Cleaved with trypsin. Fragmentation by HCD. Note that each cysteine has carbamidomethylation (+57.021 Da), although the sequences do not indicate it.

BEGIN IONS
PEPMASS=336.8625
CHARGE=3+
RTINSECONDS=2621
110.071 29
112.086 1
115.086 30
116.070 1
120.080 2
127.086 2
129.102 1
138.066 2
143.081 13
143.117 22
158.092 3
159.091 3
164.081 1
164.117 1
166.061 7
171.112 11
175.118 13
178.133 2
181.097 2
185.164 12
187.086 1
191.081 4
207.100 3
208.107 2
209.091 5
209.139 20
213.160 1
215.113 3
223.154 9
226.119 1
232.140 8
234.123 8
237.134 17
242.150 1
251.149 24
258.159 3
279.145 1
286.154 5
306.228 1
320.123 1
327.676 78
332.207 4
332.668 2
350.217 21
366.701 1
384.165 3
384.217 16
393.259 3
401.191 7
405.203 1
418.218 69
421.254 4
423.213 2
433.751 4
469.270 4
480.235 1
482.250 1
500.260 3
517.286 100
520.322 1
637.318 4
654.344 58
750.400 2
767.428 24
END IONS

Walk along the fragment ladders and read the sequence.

The precursor has m/z 336.8625 and charge 3+, which gives a neutral mass of 1007.566 Da.

We read the y series from the C-terminus, starting from water plus a proton (19.018):
y1 175.118: +156.100 = R
y2 232.140: +57.022 = G
y3 418.218: +186.078 = W
y4 517.286: +99.068 = V
y5 654.344: +137.058 = H
y6 767.428: +113.084 = L/I
Last y ion to MH+: 241.14 = a mass that would fit L/I + Q

We read the b series from the N-terminus, starting from a proton (1.007):
b2 143.081: +142.074 = perhaps A + A
b3 242.150: +99.069 = V

These singly charged ions give only part of the sequence: [142.074 Da]VLHVWGR. Each L may be isoleucine.

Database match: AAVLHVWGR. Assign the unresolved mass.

The gap of 142.074 is AA, calculated 142.074.
Whole peptide: calculated 1007.566 Da, measured 1007.566.

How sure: 99%
Identified fragments: 110.071 = immonium H, 112.086 = immonium R-NH3, 115.086 = a2, 143.081 = b2, 143.117 = AV-CO internal, 158.092 = y1-NH3, 159.091 = immonium W, 171.112 = AV internal, 175.118 = y1, 185.164 = VL-CO internal, 209.139 = HV-CO internal, 213.160 = VL internal, 215.113 = y2-NH3, 223.154 = LH-CO internal, 232.140 = y2, 237.134 = HV internal, 242.150 = b3, 251.149 = LH internal, 258.159 = VW-CO internal, 286.154 = VW internal, 327.676 = y5++, 350.217 = VLH internal, 384.217 = y6++, 401.191 = y3-NH3, 418.218 = y3, 421.254 = AVLH internal, 423.213 = HVW internal, 433.751 = y7++, 469.270 = y8++, 480.235 = HVWG internal, 500.260 = y4-NH3, 517.286 = y4, 637.318 = y5-NH3, 654.344 = y5, 750.400 = y6-NH3, 767.428 = y6